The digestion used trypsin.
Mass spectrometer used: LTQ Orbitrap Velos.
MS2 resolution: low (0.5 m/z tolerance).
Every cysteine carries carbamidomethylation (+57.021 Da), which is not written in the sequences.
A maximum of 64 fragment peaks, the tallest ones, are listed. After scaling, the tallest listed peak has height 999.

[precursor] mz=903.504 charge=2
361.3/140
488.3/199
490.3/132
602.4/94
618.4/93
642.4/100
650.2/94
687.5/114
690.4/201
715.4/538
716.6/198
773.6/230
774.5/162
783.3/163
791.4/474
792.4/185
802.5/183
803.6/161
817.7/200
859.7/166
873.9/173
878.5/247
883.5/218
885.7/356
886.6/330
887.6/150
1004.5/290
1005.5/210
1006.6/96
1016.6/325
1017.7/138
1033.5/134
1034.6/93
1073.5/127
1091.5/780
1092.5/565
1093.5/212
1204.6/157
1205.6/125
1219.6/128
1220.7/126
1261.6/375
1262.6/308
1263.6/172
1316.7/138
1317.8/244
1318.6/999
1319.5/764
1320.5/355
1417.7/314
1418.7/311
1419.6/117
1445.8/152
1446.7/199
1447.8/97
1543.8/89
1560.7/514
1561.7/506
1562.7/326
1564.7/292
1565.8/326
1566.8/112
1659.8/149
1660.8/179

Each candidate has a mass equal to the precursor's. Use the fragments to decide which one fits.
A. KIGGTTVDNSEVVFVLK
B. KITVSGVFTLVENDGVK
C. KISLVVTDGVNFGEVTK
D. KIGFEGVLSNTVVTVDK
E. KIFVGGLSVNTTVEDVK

The answer is E. Matched b and y ion counts: 7 for A, 6 for B, 3 for C, 5 for D and 20 for E.

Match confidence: very strong
Assigned peaks: 361.3: a3 or y3, 488.3: b4, 490.3: y4, 602.4: b6, 687.5: a7, 690.4: y6, 715.4: b7, 716.6: b7 M+1, 791.4: y7, 792.4: y7 M+1, 802.5: b8, 883.5: b9-H2O, 1004.5: y9, 1005.5: y9 M+1, 1073.5: y10-H2O, 1091.5: y10, 1092.5: y10 M+1, 1204.6: y11, 1205.6: y11 M+1, 1261.6: y12, 1262.6: y12 M+1, 1316.7: b13, 1318.6: y13, 1319.5: y13 M+1, 1417.7: y14, 1418.7: y14 M+1, 1445.8: b14, 1543.8: b15-NH3, 1560.7: b15, 1561.7: b15 M+1, 1564.7: y15, 1565.8: y15 M+1, 1659.8: b16, 1660.8: y16-NH3